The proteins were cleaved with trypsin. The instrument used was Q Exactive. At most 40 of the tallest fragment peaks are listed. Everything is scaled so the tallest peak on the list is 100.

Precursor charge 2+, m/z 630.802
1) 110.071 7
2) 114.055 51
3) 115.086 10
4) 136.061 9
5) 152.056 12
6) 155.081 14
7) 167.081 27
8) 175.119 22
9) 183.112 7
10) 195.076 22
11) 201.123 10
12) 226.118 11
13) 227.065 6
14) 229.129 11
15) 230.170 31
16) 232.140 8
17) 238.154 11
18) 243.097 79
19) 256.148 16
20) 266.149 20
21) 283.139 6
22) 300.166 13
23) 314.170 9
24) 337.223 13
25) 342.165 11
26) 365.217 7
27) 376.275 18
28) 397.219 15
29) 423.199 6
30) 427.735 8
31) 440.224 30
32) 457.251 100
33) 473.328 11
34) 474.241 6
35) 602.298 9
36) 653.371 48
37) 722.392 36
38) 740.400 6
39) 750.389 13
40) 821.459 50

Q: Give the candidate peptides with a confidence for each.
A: (+42.01)-AEVVS(+79.97)PVPGAGR
Chance of being right: 0.99
Other contenders: -

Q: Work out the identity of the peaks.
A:
114.055,b1+
155.081,internal PG
175.119,y1+
226.118,internal PGA
232.140,y2+
243.097,b2+
283.139,internal PGAG
314.170,a3+
342.165,b3+
440.224,y5-NH3+
457.251,y5+
653.371,y7+
722.392,y8-H3PO4+
821.459,y9-H3PO4+

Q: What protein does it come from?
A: Isoform 3 of Histone acetyltransferase KAT5 (KAT5, Q92993-3), residues 2 to 13.

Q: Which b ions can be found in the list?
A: b1, b2 and b3.